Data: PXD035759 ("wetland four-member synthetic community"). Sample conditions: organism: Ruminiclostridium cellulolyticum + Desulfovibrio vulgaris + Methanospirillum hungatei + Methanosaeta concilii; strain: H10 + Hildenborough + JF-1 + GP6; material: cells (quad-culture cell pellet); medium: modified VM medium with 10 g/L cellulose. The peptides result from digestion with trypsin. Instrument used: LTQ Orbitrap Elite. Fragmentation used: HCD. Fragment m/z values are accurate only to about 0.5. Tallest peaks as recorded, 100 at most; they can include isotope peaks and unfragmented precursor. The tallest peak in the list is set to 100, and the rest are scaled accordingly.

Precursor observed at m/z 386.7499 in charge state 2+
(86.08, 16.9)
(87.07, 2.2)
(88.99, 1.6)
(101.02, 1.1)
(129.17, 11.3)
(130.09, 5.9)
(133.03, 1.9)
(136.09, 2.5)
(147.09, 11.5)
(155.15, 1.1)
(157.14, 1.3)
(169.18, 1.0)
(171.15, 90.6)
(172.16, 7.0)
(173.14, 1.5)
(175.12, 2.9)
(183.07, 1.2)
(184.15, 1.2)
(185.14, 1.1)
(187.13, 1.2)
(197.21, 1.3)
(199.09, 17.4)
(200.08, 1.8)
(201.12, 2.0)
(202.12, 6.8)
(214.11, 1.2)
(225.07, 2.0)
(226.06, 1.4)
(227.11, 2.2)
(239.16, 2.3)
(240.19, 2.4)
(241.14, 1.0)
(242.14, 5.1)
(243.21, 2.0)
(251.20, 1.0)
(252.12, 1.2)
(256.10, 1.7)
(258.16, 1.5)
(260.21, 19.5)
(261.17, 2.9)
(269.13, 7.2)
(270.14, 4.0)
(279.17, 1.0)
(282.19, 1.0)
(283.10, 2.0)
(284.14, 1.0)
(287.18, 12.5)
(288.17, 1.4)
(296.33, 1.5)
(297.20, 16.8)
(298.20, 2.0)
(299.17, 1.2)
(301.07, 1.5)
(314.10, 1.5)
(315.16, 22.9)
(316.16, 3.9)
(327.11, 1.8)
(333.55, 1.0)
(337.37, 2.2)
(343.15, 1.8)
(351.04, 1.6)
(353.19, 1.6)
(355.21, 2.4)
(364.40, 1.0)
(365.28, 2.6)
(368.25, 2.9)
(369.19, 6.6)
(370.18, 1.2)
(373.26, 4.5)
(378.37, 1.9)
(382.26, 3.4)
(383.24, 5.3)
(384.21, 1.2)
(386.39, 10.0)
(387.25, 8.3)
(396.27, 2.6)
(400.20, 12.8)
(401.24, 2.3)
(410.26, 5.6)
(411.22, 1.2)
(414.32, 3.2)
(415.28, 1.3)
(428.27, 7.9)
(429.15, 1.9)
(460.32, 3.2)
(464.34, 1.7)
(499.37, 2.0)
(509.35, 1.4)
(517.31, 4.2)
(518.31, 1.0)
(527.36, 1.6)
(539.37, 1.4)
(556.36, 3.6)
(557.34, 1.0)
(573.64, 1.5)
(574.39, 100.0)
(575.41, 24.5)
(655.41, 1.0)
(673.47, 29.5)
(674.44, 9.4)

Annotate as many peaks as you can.
147.09	y1
260.21	y2
373.26	y3
460.32	y4
517.31	y5
574.39	y6
673.47	y7
199.09	b2
400.20	b5
129.17	y1-H2O
242.14	y2-H2O
499.37	y5-H2O
556.36	y6-H2O
382.26	b5-H2O
171.15	a2
86.08	imm. L/I
401.24	b5+i
518.31	y5+i
575.41	y6+i
674.44	y7+i

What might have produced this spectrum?
1. VVGGSLLK - firm, 99%

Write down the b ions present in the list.
b2 and b5.